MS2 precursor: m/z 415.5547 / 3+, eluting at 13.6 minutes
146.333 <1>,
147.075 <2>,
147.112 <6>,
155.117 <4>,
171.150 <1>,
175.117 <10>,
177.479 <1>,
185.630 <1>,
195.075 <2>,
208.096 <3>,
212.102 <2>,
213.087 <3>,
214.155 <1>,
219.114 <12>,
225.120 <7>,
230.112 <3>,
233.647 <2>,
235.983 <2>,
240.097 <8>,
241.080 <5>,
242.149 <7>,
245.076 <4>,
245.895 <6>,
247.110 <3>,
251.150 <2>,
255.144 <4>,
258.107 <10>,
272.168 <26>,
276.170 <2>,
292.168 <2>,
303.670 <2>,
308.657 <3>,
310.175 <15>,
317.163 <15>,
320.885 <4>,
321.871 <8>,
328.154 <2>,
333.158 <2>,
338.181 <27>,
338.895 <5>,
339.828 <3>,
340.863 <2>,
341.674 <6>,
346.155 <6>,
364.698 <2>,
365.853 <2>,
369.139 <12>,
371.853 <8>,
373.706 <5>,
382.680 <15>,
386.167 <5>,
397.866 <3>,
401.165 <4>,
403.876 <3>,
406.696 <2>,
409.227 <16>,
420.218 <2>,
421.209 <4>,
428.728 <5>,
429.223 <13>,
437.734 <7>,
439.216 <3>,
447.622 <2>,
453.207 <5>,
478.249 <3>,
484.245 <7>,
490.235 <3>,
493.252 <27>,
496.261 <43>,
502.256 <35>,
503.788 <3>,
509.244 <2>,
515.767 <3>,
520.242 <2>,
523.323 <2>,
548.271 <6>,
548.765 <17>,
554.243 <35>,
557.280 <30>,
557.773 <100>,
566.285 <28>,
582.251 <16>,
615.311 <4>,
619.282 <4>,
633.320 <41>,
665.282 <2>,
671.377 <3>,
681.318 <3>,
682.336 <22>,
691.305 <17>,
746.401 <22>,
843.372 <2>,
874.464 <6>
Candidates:
  IQEQLHSHPR, almost certain
PTMs: none
Chemical formula: C53H85N19O16
Calculated mass: 1243.6422 Da
Precursor error: +0.1 ppm
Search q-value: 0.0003
Observed mass: 1243.642 Da
Order not fixed by the main ion series: none
Annotated peaks:
mz,ion
175.117,y1
272.168,y2
409.227,y3
496.261,y4
633.320,y5
317.163,y5++
746.401,y6
373.706,y6++
874.464,y7
437.734,y7++
502.256,y8++
566.285,y9++
242.149,b2
255.144,y2-NH3
478.249,y4-H2O
615.311,y5-H2O
364.698,y6-H2O++
428.728,y7-H2O++
429.223,y7-NH3++
493.252,y8-H2O++
557.280,y9-H2O++
557.773,y9-NH3++
225.120,b2-NH3
214.155,a2
230.112,internal-QE-CO
240.097,internal-QE-H2O
251.150,internal-LH
258.107,internal-QE
338.181,internal-LHS
386.167,internal-QEQ

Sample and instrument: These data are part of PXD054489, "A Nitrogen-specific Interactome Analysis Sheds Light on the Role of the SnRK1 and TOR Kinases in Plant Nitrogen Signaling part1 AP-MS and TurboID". The sample was obtained from Arabidopsis thaliana. Experimental condition: strain: PSB-D cell culture; material: cell suspension culture cells. Proteolytic enzyme: trypsin. Instrument for these spectra: Q Exactive.